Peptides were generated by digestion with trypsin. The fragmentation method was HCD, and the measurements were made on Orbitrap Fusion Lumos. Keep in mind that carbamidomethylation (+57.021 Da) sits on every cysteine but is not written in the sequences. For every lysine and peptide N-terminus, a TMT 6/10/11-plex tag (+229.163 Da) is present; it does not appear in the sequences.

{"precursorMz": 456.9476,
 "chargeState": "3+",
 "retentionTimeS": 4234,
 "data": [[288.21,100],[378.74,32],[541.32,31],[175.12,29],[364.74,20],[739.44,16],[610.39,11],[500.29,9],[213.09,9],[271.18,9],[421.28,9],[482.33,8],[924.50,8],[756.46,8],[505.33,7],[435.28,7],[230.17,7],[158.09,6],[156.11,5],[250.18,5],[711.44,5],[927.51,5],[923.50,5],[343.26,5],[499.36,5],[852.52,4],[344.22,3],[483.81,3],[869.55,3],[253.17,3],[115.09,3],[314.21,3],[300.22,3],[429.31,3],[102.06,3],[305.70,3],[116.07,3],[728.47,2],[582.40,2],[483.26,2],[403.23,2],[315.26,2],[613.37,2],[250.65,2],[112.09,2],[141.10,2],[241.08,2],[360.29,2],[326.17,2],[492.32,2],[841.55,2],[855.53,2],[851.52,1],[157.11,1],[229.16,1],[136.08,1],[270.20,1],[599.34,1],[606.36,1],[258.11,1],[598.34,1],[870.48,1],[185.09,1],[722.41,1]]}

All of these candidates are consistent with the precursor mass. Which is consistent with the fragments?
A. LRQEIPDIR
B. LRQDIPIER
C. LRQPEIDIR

A, i.e. LRQEIPDIR. Matched b and y ions stand at 17 for A, 7 for B and 10 for C.

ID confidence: 0.99
Annotation:
ion	m/z
Imm-E	102.06
Imm-R-NH3	112.09
y1-H2O	157.11
y1-NH3	158.09
y1	175.12
PD-CO internal	185.09
PD internal	213.09
intact tag	230.17
b2^2+	250.18
y4^2+	250.65
QE internal	258.11
y2-H2O	270.20
y2-NH3	271.18
y2	288.21
b3-NH3^2+	305.70
b3^2+	314.21
a1	315.26
IPD internal	326.17
b1	343.26
b4^2+	378.74
y3	403.23
b5^2+	435.28
b2-NH3	482.33
y4-NH3	483.26
b6^2+	483.81
b2	499.36
y4	500.29
b7^2+	541.32
b3-NH3	610.39
y5	613.37
a4	728.47
b4-NH3	739.44
b4	756.46
a5	841.55
b5-NH3	852.52
b5	869.55
y7	870.48